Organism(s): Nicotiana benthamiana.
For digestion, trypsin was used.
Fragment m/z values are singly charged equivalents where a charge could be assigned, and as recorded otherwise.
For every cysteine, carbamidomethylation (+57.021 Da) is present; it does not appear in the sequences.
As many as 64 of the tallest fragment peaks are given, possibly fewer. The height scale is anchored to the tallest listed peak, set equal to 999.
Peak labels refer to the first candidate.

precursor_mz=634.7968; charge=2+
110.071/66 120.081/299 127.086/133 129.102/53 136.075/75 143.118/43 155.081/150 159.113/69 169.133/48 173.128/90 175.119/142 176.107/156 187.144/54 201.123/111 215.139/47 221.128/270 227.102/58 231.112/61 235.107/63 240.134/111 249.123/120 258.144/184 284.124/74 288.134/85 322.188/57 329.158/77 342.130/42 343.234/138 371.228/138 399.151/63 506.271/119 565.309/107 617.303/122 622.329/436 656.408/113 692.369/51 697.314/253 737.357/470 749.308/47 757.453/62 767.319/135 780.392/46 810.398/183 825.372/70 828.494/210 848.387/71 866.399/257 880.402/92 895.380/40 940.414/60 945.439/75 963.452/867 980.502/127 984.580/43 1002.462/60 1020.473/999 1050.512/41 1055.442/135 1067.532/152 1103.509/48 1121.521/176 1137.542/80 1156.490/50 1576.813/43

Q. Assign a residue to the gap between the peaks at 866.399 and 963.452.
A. The distance between the peaks is 97.053, which fits the residue mass of proline (P), 97.053.

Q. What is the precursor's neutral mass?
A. 1267.579 Da, the result of (m/z minus 1.00728) times 2.

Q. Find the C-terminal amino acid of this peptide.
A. Arginine, symbol R.

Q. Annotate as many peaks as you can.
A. 175.119 y1+ +R; 322.188 y2+ +F; 565.309 y5+ +GSV; 622.329 y6+ +G; 737.357 y7+ +D; 866.399 y8+ +E; 963.452 y9+ +P; 1020.473 y10+ +G; 1121.521 y11+ +T; 249.123 b2+ +FT; 848.387 y8-H2O+; 945.439 y9-H2O+; 1002.462 y10-H2O+; 1103.509 y11-H2O+; 231.112 b2-H2O+; 288.134 b3-H2O+; 221.128 a2+; 127.086 int(GP-CO); 155.081 int(GP); 227.102 int(PE); 284.124 int(GPE); 342.130 int(PED); 399.151 int(GPED); 120.081 immonium F

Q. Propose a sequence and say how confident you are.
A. FTGPEDGGSVFR (99%)